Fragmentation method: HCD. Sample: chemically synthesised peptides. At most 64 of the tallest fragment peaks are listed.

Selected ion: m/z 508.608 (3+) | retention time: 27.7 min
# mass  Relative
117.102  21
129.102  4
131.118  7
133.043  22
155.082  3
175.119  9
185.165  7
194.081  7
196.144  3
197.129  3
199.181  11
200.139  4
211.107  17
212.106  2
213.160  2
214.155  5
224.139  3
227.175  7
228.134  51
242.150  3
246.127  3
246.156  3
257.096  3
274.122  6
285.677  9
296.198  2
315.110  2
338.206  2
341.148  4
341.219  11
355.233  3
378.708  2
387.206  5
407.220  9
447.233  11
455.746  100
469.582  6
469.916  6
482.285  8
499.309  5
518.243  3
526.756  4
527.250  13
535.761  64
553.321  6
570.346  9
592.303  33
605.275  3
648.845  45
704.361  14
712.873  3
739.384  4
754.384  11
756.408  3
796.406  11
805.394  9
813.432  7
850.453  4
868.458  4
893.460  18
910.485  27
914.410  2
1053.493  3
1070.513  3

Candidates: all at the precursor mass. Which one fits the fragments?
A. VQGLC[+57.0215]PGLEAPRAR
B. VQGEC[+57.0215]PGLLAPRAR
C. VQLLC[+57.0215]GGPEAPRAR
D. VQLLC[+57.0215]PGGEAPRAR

D, peptide VQLLC[+57.0215]PGGEAPRAR. Matching the b and y ions to the spectrum gives 8 for A, 8 for B, 14 for C and 18 for D.

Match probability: 0.99
Identified fragments: immonium C(cam) (133.04) | int PG (155.08) | y1 (175.12) | int LL-CO (199.18) | a2 (200.14) | b2-NH3 (211.11) | int QL-CO (214.16) | int LL (227.18) | b2 (228.13) | int QL (242.15) | int LC[+57.0215]-CO (246.13) | y2 (246.16) | int LC[+57.0215] (274.12) | y5++ (285.68) | int C[+57.0215]PG (315.11) | int PGGE (341.15) | b3 (341.22) | int QLL (355.23) | y7++ (378.71) | int LLC[+57.0215] (387.21) | y8++ (407.22) | y9-NH3++ (447.23) | y9++ (455.75) | y4-NH3 (482.29) | y4 (499.31) | y10-H2O++ (526.76) | y10-NH3++ (527.25) | y10++ (535.76) | y5-NH3 (553.32) | y5 (570.35) | y11++ (592.30) | y12++ (648.85) | y13-NH3++ (704.36) | y13++ (712.87) | y7-NH3 (739.38) | y7 (756.41) | y8-NH3 (796.41) | y8 (813.43) | y9-NH3 (893.46) | y9 (910.49) | y10-NH3 (1053.49) | y10 (1070.51)